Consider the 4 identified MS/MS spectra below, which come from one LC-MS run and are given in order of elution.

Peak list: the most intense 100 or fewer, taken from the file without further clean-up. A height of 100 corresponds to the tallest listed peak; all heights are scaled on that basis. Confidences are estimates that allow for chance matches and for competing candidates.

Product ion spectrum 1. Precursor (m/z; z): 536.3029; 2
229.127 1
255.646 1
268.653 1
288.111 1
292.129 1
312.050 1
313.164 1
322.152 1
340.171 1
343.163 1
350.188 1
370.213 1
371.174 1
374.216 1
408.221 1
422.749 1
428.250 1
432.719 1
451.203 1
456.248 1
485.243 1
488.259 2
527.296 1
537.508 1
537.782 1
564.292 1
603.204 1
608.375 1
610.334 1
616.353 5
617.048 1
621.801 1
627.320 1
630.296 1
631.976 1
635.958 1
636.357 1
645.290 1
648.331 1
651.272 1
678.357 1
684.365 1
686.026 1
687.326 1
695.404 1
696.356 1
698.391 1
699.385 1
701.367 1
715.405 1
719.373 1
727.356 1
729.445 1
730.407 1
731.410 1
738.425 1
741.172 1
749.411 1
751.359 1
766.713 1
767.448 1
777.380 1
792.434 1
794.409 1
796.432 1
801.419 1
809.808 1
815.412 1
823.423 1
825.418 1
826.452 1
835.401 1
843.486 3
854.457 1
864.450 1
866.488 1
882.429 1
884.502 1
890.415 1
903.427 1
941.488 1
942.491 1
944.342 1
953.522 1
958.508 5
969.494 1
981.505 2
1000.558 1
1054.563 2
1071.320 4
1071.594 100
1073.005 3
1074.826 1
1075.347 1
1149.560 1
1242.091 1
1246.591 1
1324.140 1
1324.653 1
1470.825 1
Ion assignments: y3 +QRA at 374.216; y4 +N at 488.259; y5 +K at 616.353; y6 +I at 729.445; y7 +N at 843.486; y8 +D at 958.508; b3 +IDN at 343.163; b4 +I at 456.248; b6 +KN at 698.391; b7 +Q at 826.452; y8-NH3 at 941.488; a4 at 428.250; prec-H2O 2+ at 527.296; prec at 1071.594; b6 isotope at 699.385; y8-NH3 isotope at 942.491
Peptide candidates:
  IDNIKNQRA (90%)
Backbone bonds with an ion: 7 of 8
Order not fixed by the main ion series: R8-A9
Likely interfering peptide: GEFEKKYVA/2 at m/z 535.78, with y5 at 608.375; b6 at 719.373; b7 at 882.429; y7 at 884.502; b8 at 981.505

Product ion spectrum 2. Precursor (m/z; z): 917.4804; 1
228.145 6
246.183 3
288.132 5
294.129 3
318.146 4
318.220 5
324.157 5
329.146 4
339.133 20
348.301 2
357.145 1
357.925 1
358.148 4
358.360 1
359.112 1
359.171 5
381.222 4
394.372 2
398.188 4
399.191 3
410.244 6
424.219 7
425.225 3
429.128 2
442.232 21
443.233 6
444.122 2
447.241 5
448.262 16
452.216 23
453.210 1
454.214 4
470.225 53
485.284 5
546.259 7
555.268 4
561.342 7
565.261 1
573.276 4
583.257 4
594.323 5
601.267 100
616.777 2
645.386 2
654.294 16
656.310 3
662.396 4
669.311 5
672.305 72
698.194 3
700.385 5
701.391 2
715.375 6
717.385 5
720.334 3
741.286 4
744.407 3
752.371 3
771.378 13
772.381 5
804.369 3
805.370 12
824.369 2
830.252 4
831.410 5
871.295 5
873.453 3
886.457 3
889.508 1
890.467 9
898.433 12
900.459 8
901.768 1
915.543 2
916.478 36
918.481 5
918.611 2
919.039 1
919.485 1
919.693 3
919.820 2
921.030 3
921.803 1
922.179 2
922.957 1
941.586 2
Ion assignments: y2 +VK at 246.183; y4 +MA at 448.262; y5 +I at 561.342; y6 +T at 662.396; b4 at 357.145; b5 +I at 470.225; b6 +M at 601.267; b7 +A at 672.305; b8 +V at 771.378; b4-H2O at 339.133; b5-H2O at 452.216; b6-H2O at 583.257; b7-H2O at 654.294; a4 at 329.146; a5 at 442.232; a6 at 573.276; prec-NH3 at 900.459; a5 isotope at 443.233; b8 isotope at 772.381
Peptide candidates:
  [Gln->pyro-Glu]-QSGTIMAVK (99%)
Backbone bonds with an ion: 6 of 8
Order not fixed by the main ion series: Q1-G3

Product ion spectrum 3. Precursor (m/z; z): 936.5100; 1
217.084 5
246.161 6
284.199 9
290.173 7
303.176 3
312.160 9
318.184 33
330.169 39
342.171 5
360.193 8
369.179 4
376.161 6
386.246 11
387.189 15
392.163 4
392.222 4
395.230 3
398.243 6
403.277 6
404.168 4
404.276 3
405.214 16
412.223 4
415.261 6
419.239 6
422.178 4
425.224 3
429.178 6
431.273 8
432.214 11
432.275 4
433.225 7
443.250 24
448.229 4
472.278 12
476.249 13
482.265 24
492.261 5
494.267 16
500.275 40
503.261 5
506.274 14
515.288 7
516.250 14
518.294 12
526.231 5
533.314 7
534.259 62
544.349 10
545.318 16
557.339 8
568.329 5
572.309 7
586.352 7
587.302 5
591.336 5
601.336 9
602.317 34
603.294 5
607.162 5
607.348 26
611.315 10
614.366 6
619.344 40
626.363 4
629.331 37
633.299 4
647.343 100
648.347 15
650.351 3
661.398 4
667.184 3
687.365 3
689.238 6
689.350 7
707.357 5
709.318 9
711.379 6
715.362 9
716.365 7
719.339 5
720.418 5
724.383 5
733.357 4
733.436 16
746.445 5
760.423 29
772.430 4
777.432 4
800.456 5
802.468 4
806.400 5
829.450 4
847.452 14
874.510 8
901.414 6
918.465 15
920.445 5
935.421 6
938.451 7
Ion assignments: y3 +LSA at 290.173; y5 +GF at 494.267; y6 +I at 607.348; y7 +I at 720.418; b2 +SE at 217.084; b3 +I at 330.169; b4 +I at 443.250; b5 +G at 500.275; b6 +F at 647.343; b7 +L at 760.423; b8 +S at 847.452; y4-H2O at 419.239; y5-H2O at 476.249; b5-H2O at 482.265; b6-H2O at 629.331; b8-H2O at 829.450; a4 at 415.261; a5 at 472.278; a6 at 619.344; internal-IIG at 284.199; internal-IGF at 318.184; internal-GFLS at 405.214; internal-IIGF at 431.273; internal-IIGF isotope at 432.275; b6 isotope at 648.347
Peptide candidates:
  SEIIGFLSA (99%)
Backbone bonds with an ion: 7 of 8
Order not fixed by the main ion series: S1-E2

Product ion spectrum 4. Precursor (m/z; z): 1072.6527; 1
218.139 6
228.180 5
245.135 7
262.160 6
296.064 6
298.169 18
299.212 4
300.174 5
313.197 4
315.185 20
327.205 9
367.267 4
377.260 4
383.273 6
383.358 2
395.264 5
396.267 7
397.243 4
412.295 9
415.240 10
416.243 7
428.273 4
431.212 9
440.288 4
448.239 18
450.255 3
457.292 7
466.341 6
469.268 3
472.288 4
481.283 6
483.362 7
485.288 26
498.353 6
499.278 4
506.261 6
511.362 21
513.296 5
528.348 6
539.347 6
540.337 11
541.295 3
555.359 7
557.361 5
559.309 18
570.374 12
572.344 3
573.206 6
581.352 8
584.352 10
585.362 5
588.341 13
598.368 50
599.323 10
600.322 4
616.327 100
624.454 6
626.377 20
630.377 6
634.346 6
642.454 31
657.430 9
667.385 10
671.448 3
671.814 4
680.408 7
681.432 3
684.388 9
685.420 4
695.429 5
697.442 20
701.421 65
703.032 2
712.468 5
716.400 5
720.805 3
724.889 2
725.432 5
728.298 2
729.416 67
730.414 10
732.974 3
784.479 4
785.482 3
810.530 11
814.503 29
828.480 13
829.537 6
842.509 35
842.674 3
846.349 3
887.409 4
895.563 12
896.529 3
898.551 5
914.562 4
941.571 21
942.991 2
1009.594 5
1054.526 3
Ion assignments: y6 at 642.454; b2 +MI at 245.135; b3 +W at 431.212; b4 +K at 559.309; b5 +G at 616.327; b6 +L at 729.416; b7 +I at 842.509; b8 +V at 941.571; b4-H2O at 541.295; b5-NH3 at 599.323; a5 at 588.341; a6 at 701.421; a7 at 814.503; internal-KGL at 299.212; internal-GLIV at 383.273; internal-KGLI at 412.295; internal-IWK at 428.273; internal-IWKG at 485.288; b5-NH3 isotope at 600.322; b6 isotope at 730.414
Peptide candidates:
  MIWKGLIVL (90%)
Backbone bonds with an ion: 7 of 8
Order not fixed by the main ion series: M1-I2

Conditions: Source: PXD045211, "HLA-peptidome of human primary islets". Organism(s): Homo sapiens. Islets lysed by bead beating in IGEPAL buffer; HLA-I complexes immunoprecipitated with W6/32 beads, peptides acid-eluted, 5 kDa filtered, C18 cleaned; nanoElute Aurora C18 60 min gradient on timsTOF SCP, DDA-PASEF. Sample conditions: material: pancreatic islets; clinical group: non-diabetic donor; treatment: none (untreated); extract: HLA class I-bound peptides (W6/32 immunoprecipitation). Keep in mind that nobody digested this sample with a protease before measuring it. Instrument: timsTOF SCP.